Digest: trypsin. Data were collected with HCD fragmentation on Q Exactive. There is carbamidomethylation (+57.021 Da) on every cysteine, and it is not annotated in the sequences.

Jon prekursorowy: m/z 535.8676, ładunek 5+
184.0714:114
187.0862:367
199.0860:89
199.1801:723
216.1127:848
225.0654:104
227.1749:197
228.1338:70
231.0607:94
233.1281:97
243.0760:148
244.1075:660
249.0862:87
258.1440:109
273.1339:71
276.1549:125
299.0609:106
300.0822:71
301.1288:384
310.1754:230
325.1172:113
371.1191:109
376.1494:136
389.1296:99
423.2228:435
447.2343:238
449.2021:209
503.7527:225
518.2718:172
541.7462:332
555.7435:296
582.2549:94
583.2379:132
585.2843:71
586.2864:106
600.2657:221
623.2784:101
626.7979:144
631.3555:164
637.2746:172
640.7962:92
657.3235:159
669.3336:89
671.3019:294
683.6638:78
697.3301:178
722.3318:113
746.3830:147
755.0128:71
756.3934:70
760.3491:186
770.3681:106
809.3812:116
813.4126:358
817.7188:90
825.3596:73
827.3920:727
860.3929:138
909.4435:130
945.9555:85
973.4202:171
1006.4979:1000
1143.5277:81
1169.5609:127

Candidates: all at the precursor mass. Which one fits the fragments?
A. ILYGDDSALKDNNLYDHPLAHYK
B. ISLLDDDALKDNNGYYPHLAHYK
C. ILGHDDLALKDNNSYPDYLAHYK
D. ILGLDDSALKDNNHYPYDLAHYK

ILGLDDSALKDNNHYPYDLAHYK, listed as D. Matching b and y ions: 6 for A, 5 for B, 10 for C and 14 for D.

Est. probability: 0.99
Ion assignments: a2 (199.1801), b2 (227.1749), y2 (310.1754), PYD internal (376.1494), DDSA internal (389.1296), y3 (447.2343), y8²⁺ (503.7527), y4 (518.2718), y9²⁺ (585.2843), y5 (631.3555), y17³⁺ (683.6638), PYDLAH internal (697.3301), y6 (746.3830), y19³⁺ (760.3491), y7 (909.4435), y15²⁺ (945.9555), y8 (1006.4979), y9 (1169.5609)